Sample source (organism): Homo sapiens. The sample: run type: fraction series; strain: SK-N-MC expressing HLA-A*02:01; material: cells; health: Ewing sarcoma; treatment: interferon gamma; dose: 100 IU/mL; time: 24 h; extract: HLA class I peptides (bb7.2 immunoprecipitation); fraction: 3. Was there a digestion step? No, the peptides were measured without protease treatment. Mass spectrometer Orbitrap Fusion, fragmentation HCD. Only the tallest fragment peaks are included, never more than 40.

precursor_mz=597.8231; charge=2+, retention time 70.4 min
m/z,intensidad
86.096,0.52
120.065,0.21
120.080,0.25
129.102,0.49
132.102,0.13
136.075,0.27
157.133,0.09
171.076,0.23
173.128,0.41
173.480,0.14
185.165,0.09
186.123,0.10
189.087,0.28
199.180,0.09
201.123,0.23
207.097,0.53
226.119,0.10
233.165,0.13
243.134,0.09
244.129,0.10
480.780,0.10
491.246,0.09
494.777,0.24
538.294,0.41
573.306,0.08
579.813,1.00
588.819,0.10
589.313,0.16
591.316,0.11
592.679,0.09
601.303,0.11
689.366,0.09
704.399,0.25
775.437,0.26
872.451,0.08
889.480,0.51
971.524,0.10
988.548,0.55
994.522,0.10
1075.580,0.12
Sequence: SLDKFLANVST
Estimated confidence: 99%
Modified residues: none
Theoretical neutral mass: 1193.6292 Da
Precursor mass error: +2.0 ppm
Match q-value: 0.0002
Source protein: Hemoglobin subunit alpha (HBA, P01966)
Organism: Bos taurus
Order not fixed by the main ion series: S1-L2, D3-F5
Peak identities: 86.096 [L/I immonium], 120.065 [y1], 120.080 [F immonium], 173.128 [a2], 189.087 [y2-H2O], 201.123 [b2], 207.097 [y2], 244.129 [int DK], 491.246 [y5], 494.777 [b9++], 538.294 [b10++], 573.306 [b5-H2O], 588.819 [precursor-H2O++], 589.313 [precursor-NH3++], 591.316 [b5], 704.399 [b6], 775.437 [b7], 872.451 [b8-NH3], 889.480 [b8], 971.524 [b9-NH3], 988.548 [b9], 994.522 [y9], 1075.580 [b10]